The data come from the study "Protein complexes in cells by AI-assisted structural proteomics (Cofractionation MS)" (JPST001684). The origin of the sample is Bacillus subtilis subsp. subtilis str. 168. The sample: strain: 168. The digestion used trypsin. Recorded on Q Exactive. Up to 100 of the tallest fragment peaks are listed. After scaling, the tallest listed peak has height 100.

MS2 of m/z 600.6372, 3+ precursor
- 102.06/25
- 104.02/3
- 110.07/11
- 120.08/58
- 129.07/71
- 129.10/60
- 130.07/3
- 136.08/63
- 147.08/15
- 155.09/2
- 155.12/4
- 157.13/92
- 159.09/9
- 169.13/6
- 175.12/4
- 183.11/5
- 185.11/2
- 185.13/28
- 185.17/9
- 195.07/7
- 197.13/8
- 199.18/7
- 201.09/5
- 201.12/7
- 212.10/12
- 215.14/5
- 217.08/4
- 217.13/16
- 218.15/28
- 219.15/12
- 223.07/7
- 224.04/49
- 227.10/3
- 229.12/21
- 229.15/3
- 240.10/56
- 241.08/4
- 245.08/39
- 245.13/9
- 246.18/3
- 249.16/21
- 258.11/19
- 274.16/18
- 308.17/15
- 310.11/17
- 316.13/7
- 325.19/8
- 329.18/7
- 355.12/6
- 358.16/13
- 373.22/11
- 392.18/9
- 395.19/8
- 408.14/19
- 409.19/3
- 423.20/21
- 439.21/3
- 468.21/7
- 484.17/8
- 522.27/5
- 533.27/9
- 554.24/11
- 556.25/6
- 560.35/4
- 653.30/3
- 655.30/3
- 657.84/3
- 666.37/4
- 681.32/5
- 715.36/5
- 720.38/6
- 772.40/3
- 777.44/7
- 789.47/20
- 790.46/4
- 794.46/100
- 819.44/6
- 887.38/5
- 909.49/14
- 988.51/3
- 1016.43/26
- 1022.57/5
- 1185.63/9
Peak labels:
y_2: 246.18
y_5: 560.35
y_7: 794.46
y_8: 909.49
y_9: 1022.57
y_10: 1185.63
y_11 2+: 657.84
y_12 2+: 715.36
b_2: 258.11
y_1-H2O: 129.10
y_2-NH3: 229.15
y_7-NH3: 777.44
b_2-H2O: 240.10
b_2-NH3: 241.08
b_4-H2O: 468.21
a_1: 102.06
int IDE: 358.16
int YLD: 392.18
int DEY: 408.14
imm. H: 110.07
imm. Y: 136.08
Ranking:
- EQIDEYLDPHRGTVK 0.99
Elemental formula: C78H122N22O27 | Bond coverage: 9 of 14 | Protein: Transcriptional dual regulator GltC (gltC, P20668) | Neutral mass: 1798.890 Da | Residues whose order the peaks leave open: E1-Q2, P9-H10, R11-T13, V14-K15